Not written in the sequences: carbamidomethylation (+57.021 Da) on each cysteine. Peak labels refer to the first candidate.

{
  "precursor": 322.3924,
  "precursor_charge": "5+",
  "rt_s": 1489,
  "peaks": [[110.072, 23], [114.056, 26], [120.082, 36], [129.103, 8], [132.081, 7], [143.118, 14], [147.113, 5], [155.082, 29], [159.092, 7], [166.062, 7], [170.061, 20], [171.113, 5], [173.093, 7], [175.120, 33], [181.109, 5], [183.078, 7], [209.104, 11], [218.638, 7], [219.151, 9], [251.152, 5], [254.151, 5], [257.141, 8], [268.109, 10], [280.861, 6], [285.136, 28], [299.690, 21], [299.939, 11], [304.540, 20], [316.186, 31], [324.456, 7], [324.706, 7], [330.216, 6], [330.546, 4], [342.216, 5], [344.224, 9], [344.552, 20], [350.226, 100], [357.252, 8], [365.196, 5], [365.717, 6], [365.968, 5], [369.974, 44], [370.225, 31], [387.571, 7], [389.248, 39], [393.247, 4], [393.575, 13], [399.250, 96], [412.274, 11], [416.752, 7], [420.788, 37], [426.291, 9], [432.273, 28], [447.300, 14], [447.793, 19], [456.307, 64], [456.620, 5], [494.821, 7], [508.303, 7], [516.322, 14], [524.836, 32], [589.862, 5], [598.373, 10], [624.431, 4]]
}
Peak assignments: y1 +R at 175.120 | y6^2+ at 420.788 | y6^3+ at 280.861 | y7^2+ +A at 456.307 | y7^3+ at 304.540 | y8^2+ +H at 524.836 | y8^3+ at 350.226 | y9^2+ +F at 598.373 | y9^3+ at 399.250 | y10^3+ +V at 432.273 | b1 +(+42.01)-A at 114.056 | y6-NH3^2+ at 412.274 | y7-NH3^2+ at 447.793 | y8-NH3^2+ at 516.322 | y9-NH3^2+ at 589.862 | int(AV-CO) at 143.118 | int(AV) at 171.113 | int(HA-CO) at 181.109 | int(HA) at 209.104 | int(FH-CO) at 257.141 | int(FH) at 285.136 | immonium H at 110.072 | immonium F at 120.082
Suggested sequence: (+42.01)-AEAVFHAPKRKRR [confident, 99%]
Calculated monoisotopic mass: 1606.9168 Da
Explained intensity: 57%
Cleavages seen: 7 of 12
Protein match: tRNA-splicing endonuclease subunit Sen2 (TSEN2, Q8NCE0)
Protein positions: 2-14
Precursor neutral mass: 1606.926 Da
Residues whose order the peaks leave open: E2-A3, P8-R12

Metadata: Sampled organism(s): Homo sapiens. Cleaved with trypsin. The spectra were recorded with HCD fragmentation.